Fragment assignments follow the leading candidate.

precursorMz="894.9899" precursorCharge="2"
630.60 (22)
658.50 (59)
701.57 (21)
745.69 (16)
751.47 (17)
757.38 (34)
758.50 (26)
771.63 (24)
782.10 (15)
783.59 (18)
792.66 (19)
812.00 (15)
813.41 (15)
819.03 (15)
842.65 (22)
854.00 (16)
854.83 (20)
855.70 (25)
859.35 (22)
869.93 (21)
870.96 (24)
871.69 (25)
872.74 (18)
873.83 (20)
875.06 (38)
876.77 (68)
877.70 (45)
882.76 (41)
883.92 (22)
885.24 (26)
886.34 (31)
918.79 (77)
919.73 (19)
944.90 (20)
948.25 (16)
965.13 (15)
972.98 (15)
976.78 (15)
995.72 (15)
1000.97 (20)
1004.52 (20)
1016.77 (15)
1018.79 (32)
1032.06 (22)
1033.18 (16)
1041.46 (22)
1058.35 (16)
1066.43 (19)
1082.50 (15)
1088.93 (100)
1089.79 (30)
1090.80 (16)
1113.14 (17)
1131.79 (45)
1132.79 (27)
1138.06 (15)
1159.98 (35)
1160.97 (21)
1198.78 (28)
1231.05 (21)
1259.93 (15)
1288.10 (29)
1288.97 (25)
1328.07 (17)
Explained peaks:
- 630.60: b6
- 658.50: y6
- 701.57: b7
- 771.63: y7
- 871.69: b9
- 886.34: precursor-H2O²⁺
- 918.79: y8
- 919.73: y8 isotope
- 1018.79: b10
- 1088.93: y10
- 1089.79: y10 isotope
- 1131.79: b11
- 1132.79: b11 isotope
- 1159.98: y11
- 1160.97: y11 isotope
- 1231.05: y12
- 1288.10: y13
- 1288.97: y13 isotope
ID: WAMLGAAGIFIPEALTK
P(correct): 99%
Other candidates: none
PTMs: none
Chemical formula: C85H133N19O21S
Monoisotopic mass: 1787.9644 Da
Precursor error: +0.5 ppm
Cleavages seen: 7 of 16
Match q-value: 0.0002

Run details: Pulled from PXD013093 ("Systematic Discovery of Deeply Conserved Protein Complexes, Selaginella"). Origin (species): Selaginella moellendorffii. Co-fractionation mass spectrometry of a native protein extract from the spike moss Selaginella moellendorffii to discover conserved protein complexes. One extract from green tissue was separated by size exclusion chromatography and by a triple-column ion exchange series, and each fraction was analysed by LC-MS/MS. Sample conditions: run type: fraction series; material: green tissue; extract: native protein extract, size exclusion chromatography; fraction: SEC fraction 12. The digest was prepared with trypsin. MS instrument: Orbitrap Fusion Lumos. Low-resolution MS/MS; allow 0.5 m/z on fragment masses.